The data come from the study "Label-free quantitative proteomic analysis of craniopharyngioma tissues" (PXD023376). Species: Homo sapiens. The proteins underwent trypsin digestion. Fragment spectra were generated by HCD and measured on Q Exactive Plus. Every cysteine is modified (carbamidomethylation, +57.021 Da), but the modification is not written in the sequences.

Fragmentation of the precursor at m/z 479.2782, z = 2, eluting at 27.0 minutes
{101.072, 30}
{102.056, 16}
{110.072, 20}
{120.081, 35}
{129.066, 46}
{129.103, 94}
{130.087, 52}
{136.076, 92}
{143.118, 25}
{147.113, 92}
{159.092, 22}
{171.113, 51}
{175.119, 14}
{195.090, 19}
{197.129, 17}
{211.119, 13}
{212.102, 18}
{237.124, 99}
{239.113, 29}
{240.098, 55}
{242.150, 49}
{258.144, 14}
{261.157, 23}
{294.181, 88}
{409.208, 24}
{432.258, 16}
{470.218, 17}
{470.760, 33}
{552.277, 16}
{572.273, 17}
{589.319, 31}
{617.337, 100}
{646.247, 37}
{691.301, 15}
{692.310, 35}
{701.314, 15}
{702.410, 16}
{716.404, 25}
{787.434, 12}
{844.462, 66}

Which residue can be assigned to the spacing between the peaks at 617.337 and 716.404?
They sit 99.067 apart, and that matches valine (V) (residue mass 99.068).

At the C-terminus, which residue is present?
R, arginine.

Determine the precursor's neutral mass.
Subtract 1.00728 from the m/z and multiply the result by 2: 956.542 Da.

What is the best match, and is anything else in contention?
IGAVGQAVSR 99%

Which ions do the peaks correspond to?
ion	m/z
Imm-Q	101.072
a2+	143.118
b2+	171.113
y1+	175.119
b3+	242.150
internal AVS	258.144
y4+	432.258
prec-NH3++	470.760
y6+	617.337
y7+	716.404
y9+	844.462

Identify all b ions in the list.
b2 and b3.

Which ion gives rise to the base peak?
The annotation at m/z 617.337 is y6+, which stands for the last 6 residues (GQAVSR), charge 1+.

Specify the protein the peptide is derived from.
SUN domain-containing protein 1 (SUN1, O94901), residues 230 to 239.

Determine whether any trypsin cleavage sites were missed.
It has none.